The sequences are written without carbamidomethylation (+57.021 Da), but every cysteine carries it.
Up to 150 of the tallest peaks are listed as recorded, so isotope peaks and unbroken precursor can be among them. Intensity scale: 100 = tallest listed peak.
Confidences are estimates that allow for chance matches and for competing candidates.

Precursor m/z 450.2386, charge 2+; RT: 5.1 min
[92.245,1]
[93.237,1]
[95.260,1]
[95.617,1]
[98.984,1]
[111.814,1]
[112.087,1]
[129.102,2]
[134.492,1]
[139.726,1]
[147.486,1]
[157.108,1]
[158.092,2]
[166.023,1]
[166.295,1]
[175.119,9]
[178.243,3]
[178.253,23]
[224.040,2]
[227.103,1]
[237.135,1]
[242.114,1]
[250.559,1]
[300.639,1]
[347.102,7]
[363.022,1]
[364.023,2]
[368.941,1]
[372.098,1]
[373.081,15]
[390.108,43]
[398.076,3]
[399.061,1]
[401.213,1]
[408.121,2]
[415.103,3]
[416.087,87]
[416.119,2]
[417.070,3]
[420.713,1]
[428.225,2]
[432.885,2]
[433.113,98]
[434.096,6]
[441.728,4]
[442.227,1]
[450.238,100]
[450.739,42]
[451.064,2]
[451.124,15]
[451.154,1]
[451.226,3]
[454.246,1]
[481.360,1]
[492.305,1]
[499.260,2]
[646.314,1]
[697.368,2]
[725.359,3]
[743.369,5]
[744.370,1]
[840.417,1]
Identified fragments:
- 175.119: y1
- 401.213: y3
- 743.369: y7
- 428.225: b4
- 499.260: b5
- 725.359: b7
- 157.108: y1-H2O
- 158.092: y1-NH3
- 454.246: y4-H2O
- 441.728: precursor-NH3(2+)
- 450.238: precursor(2+)
- 112.087: Imm-R-NH3
- 442.227: precursor-NH3(2+) isotope
- 450.739: precursor(2+) isotope
- 744.370: y7 isotope
Proposed sequence: RAAEAEPR
Reliability: doubtful
Not ruled out: EAARAEPR, doubtful

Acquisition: Taxon: Homo sapiens. Enzyme used for proteolysis: trypsin. Measured on Orbitrap Fusion Lumos (HCD).